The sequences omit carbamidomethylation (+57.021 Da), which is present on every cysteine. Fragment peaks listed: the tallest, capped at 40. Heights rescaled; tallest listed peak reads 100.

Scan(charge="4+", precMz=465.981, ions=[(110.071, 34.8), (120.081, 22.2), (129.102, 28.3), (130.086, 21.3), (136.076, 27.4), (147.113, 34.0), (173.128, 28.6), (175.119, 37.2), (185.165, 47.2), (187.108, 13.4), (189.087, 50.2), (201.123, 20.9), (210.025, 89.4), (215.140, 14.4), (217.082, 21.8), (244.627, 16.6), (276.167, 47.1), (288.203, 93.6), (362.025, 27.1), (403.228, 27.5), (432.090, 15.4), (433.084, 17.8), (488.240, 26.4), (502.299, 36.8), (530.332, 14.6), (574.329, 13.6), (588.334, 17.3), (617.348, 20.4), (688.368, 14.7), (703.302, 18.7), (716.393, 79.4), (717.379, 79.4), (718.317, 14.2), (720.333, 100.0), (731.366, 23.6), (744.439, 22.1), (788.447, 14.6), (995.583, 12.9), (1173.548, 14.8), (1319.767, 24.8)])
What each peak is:
y_1 +R: 175.119
y_2 +T: 276.167
y_4 +PD: 488.240
y_4(2+): 244.627
y_6 +SL: 688.368
b_10: 1173.548
immonium H: 110.071
Assignment: VAHTCLHPQESLPDTR
Assignment confidence: highly likely
Not ruled out: -
Modified residues: only the fixed ones | Monoisotopic mass: 1859.8948 Da | Explained intensity: 15% | Backbone bonds with an ion: 4 of 15 | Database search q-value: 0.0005 | Taxon: Homo sapiens | Residues the ladder does not order: V1-E10, S11-L12, P13-D14

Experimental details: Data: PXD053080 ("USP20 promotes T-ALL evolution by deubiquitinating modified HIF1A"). Sample source (organism): Homo sapiens. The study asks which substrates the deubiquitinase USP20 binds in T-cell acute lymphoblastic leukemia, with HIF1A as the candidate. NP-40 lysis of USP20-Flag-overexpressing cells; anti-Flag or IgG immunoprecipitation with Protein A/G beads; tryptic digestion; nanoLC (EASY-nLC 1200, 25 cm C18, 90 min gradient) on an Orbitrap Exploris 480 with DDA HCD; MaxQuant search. Digestion enzyme: trypsin. The data come from Orbitrap Exploris 480. Processing: isotope clusters collapsed and converted to charge 1; other peaks left as measured.